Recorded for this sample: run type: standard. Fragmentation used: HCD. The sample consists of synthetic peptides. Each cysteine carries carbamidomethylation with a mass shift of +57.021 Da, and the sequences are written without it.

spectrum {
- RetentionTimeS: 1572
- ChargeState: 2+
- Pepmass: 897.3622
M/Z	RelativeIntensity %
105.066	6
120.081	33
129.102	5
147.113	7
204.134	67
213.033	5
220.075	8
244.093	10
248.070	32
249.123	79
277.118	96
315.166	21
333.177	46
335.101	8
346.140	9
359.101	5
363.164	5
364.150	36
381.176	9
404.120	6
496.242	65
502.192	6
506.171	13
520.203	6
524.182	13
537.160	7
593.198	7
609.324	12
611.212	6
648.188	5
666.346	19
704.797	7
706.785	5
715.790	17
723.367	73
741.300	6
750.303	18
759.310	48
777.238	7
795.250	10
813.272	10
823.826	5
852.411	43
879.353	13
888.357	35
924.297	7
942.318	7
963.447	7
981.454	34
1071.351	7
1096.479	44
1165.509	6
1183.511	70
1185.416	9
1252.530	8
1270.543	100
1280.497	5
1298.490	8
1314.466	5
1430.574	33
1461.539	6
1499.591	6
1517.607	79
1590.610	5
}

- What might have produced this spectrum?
  FESCSSDEEGGLYEGK (firm)

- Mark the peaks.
  120.08 -> immonium F | 129.10 -> y1-H2O+ | 147.11 -> y1+ | 204.13 -> y2+ | 220.08 -> int. SC-CO | 244.09 -> int. EGG | 248.07 -> int. SC | 249.12 -> a2+ | 277.12 -> b2+ | 315.17 -> y3-H2O+ | 333.18 -> y3+ | 335.10 -> int. SCS | 346.14 -> b3-H2O+ | 364.15 -> b3+ | 496.24 -> y4+ | 506.17 -> b4-H2O+ | 524.18 -> b4+ | 593.20 -> b5-H2O+ | 609.32 -> y5+ | 611.21 -> b5+ | 666.35 -> y6+ | 706.79 -> y13-H2O++ | 715.79 -> y13++ | 723.37 -> y7+ | 750.30 -> y14-H2O++ | 759.31 -> y14++ | 813.27 -> b7+ | 823.83 -> y15++ | 852.41 -> y8+ | 888.36 -> parent-H2O++ | 924.30 -> b8-H2O+ | 942.32 -> b8+ | 963.45 -> y9-H2O+ | 981.45 -> y9+ | 1071.35 -> b9+ | 1096.48 -> y10+ | 1165.51 -> y11-H2O+ | 1183.51 -> y11+ | 1252.53 -> y12-H2O+ | 1270.54 -> y12+ | 1298.49 -> b12+ | 1430.57 -> y13+ | 1461.54 -> b13+ | 1499.59 -> y14-H2O+ | 1517.61 -> y14+